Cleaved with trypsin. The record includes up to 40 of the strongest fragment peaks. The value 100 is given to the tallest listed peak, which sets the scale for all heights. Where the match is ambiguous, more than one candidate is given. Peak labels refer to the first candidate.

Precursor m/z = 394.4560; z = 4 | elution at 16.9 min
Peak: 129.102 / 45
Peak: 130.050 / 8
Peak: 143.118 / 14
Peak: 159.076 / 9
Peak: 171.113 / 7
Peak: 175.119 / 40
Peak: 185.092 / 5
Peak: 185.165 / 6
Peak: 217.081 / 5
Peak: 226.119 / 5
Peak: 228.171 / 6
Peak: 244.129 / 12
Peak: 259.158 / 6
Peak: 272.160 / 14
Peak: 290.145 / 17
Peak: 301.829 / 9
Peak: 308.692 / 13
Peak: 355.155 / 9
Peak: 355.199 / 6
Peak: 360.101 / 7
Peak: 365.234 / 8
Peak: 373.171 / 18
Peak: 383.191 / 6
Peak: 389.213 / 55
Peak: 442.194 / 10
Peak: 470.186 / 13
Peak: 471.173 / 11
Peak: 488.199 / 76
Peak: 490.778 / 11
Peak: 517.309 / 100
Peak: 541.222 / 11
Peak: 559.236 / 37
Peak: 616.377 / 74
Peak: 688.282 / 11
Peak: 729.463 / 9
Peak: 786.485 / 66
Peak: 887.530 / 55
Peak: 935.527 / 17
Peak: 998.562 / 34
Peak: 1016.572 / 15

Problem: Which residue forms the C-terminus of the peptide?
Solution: R (arginine).

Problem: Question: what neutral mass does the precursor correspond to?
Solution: 1573.795 Da, where the mass equals 4 times (m/z − 1.00728).

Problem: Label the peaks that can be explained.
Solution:
| m/z | ion |
|---|---|
| 175.119 | y1 +R |
| 290.145 | y2 +D |
| 389.213 | y3 +V |
| 517.309 | y4 +K |
| 259.158 | y4²⁺ |
| 616.377 | y5 +V |
| 308.692 | y5²⁺ |
| 729.463 | y6 +L |
| 365.234 | y6²⁺ |
| 786.485 | y7 +G |
| 887.530 | y8 +T |
| 1016.572 | y9 +E |
| 244.129 | b2 +KD |
| 373.171 | b3 +E |
| 488.199 | b4 +D |
| 559.236 | b5 +A |
| 688.282 | b6 +E |
| 998.562 | y9-H2O |
| 226.119 | b2-H2O |
| 470.186 | b4-H2O |
| 471.173 | b4-NH3 |
| 541.222 | b5-H2O |
| 143.118 | int(GL-CO) |
| 159.076 | int(TG) |
| 171.113 | int(GL) |
| 228.171 | int(VK) |
| 272.160 | int(TGL) |
| 360.101 | int(DED) |

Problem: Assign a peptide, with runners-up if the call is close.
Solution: KDEDAETGLVKVDR - very strong, 99%

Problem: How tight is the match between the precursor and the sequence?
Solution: The calculated m/z comes out at 394.4560, for an error of +0.1 ppm.